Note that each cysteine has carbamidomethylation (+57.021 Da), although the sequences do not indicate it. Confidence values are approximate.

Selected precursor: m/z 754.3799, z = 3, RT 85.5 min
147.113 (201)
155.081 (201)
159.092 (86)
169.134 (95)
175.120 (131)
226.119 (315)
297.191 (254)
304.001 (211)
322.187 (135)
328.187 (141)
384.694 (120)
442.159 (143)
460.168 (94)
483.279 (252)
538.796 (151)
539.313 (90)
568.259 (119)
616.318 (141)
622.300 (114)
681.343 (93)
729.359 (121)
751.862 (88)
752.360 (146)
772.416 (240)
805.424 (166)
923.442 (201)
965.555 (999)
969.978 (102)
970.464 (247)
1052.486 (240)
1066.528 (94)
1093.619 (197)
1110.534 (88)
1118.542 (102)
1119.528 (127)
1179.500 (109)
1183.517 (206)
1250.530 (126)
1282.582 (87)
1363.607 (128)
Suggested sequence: DDQTLDFYGIQPGSTVHVLR - 60%
Assignments:
m/z 175.120: y1
m/z 442.159: b4-H2O
m/z 460.168: b4
m/z 483.279: y9²⁺
m/z 538.796: y10-NH3²⁺
m/z 965.555: y9
m/z 1093.619: y10

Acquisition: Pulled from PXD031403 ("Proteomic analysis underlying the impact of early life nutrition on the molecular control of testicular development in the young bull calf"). The sample derives from Bos taurus. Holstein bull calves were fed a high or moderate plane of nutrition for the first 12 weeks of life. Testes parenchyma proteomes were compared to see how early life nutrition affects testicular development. Sample details: material: testes parenchyma. The protein sample was treated with trypsin for digestion. MS instrument: Q Exactive | fragmentation: HCD.